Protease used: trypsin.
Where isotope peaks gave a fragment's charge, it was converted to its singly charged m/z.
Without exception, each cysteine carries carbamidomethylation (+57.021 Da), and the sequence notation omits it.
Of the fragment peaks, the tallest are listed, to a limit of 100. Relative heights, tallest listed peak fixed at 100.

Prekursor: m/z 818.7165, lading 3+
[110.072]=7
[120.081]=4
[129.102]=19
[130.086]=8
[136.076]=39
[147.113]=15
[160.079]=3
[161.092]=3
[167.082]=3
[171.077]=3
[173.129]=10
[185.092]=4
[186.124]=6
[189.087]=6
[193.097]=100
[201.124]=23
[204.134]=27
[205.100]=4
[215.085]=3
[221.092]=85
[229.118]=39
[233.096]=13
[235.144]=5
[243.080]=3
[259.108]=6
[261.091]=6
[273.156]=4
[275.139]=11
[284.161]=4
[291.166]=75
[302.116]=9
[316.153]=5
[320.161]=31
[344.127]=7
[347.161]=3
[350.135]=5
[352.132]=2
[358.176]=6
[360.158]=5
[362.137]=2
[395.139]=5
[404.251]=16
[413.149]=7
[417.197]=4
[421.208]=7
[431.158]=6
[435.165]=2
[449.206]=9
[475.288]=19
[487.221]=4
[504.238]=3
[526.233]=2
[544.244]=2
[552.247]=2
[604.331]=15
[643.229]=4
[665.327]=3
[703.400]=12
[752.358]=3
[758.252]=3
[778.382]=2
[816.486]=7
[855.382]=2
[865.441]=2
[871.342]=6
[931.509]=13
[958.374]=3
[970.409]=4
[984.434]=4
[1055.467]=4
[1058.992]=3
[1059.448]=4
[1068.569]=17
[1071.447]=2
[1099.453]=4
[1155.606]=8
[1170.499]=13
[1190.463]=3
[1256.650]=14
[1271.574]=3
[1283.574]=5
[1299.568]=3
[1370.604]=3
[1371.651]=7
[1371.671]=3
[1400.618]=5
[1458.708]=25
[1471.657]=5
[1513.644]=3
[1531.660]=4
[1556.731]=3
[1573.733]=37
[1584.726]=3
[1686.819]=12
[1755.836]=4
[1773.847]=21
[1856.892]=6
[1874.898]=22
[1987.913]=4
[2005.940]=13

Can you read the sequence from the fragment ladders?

The precursor is at m/z 818.7165, its charge is 3+, and its neutral mass is 2453.128 Da.

y series, reading in from the C-terminus, initial value water plus a proton (19.018):
y1 147.113: +128.095 = K
y2 204.134: +57.021 = G
y3 291.166: +87.032 = S
y4 404.251: +113.085 = L/I
y5 475.288: +71.037 = A
y6 604.331: +129.043 = E
y7 703.400: +99.069 = V
y8 816.486: +113.086 = L/I
y9 931.509: +115.023 = D
y10 1068.569: +137.060 = H
y11 1155.606: +87.037 = S
y12 1256.650: +101.044 = T
y13 1371.671: +115.021 = D
y14 1458.708: +87.037 = S
y15 1573.733: +115.025 = D
y16 1686.819: +113.086 = L/I
y17 1773.847: +87.028 = S
y18 1874.898: +101.051 = T
y19 2005.940: +131.042 = M
Final y -> MH+: 448.19 = a stretch of undetermined residues

The b ladder begins at 1.007 (a proton) and is read from the N-terminus:
b2 221.092: +220.085 = a gap consistent with G + Y
b3 320.161: +99.069 = V
b4 449.206: +129.045 = E

Result: {220.085}VEMTSLDSDTSHDLVEALSGK, incomplete where a mass is shown. Each L may be isoleucine.

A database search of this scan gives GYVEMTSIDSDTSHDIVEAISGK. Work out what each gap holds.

Gap 220.085 -> GY (220.085)
Total: 2453.127 Da calculated, 2453.128 Da from the precursor.

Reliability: 0.99
Matched peaks: Imm-H (110.072) | y1-H2O+ (129.102) | y1-NH3+ (130.086) | Imm-Y (136.076) | y1+ (147.113) | int(TS-CO) (161.092) | int(TS-H2O) (171.077) | int(SI-CO) (173.129) | y2-H2O+ (186.124) | int(TS) (189.087) | a2+ (193.097) | int(SI) (201.124) | y2+ (204.134) | int(MT-CO) (205.100) | int(MT-H2O) (215.085) | b2+ (221.092) | int(VE) (229.118) | int(MT) (233.096) | int(EM-H2O) (243.080) | int(EM) (261.091) | y3-H2O+ (273.156) | y3+ (291.166) | int(SID) (316.153) | b3+ (320.161) | int(EMT-H2O) (344.127) | int(VEM) (360.158) | int(EMT) (362.137) | y4+ (404.251) | int(TSID) (417.197) | a4+ (421.208) | b4+ (449.206) | y5+ (475.288) | y6+ (604.331) | y7+ (703.400) | y8+ (816.486) | y9+ (931.509) | y20-H2O++ (1058.992) | y10+ (1068.569) | y11+ (1155.606) | y12+ (1256.650) | y13+ (1371.671) | y14+ (1458.708) | y15+ (1573.733) | y16+ (1686.819) | y17-H2O+ (1755.836) | y17+ (1773.847) | y18-H2O+ (1856.892) | y18+ (1874.898) | y19-H2O+ (1987.913) | y19+ (2005.940)